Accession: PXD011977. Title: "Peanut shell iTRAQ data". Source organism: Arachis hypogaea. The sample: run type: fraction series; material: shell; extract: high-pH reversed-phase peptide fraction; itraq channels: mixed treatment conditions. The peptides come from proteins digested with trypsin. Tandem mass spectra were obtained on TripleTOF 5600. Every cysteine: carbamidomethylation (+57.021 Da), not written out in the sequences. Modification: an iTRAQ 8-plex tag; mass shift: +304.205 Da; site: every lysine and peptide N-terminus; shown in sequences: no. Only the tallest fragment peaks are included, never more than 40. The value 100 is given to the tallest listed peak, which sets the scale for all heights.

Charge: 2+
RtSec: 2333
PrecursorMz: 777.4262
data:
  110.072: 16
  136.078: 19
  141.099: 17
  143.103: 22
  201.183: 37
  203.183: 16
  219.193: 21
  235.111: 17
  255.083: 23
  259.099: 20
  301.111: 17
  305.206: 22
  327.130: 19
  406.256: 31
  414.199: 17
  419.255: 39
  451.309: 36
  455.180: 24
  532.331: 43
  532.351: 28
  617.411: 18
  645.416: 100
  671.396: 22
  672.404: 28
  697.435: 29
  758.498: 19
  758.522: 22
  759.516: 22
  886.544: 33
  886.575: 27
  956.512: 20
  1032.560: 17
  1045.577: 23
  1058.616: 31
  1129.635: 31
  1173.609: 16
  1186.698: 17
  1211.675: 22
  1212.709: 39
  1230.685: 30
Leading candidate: NLILQGDATFSA 99%
Modified residues: only the fixed ones | Molecular formula: C62[13C]7H112N17[15N]O22 | Calculated mass: 1552.8404 Da | Error: -1.6 ppm | Explained intensity: 34% | Backbone bonds with an ion: 8 of 11 | Neutral mass: 1552.838 Da | Order taken from the database: G6-D7, F10-A12
Annotation: b1 at 419.255; b2 at 532.331; b3 at 645.416; b4 at 758.498; b5 at 886.575; b7 at 1058.616; b8 at 1129.635; b9 at 1230.685; a3 at 617.411; int. QGD at 301.111